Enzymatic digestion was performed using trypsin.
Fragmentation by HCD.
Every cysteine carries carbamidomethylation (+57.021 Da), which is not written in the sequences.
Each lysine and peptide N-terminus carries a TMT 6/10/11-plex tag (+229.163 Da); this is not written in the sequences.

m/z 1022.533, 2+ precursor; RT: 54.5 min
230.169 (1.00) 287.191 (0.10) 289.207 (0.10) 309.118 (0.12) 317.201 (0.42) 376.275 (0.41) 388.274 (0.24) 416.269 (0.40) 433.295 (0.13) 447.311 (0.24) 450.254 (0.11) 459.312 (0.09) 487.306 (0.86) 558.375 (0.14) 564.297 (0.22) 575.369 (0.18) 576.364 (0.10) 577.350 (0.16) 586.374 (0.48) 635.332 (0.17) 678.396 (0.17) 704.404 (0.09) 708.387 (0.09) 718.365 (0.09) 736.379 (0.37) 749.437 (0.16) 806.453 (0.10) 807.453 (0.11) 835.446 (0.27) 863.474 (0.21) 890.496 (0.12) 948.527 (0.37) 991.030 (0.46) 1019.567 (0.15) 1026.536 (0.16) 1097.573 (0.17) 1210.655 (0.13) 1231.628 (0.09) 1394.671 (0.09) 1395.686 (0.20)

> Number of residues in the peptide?
Length: 15 residues.

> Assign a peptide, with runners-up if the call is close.
SVAVYGGGSM(ox)WEQAK [0.99]

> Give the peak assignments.
cleaved tag (230.17), a1 (289.21), b1 (317.20), y1 (376.28), a2 (388.27), b2 (416.27), y2 (447.31), a3 (459.31), b3 (487.31), a4 (558.38), y3 (575.37), b4 (586.37), b5 (749.44), b6 (806.45), b7 (863.47), y5 (890.50), y10-CH4SO (1231.63)

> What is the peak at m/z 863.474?
m/z 863.474: b7, the first 7 residues (SVAVYGG), charge 1+.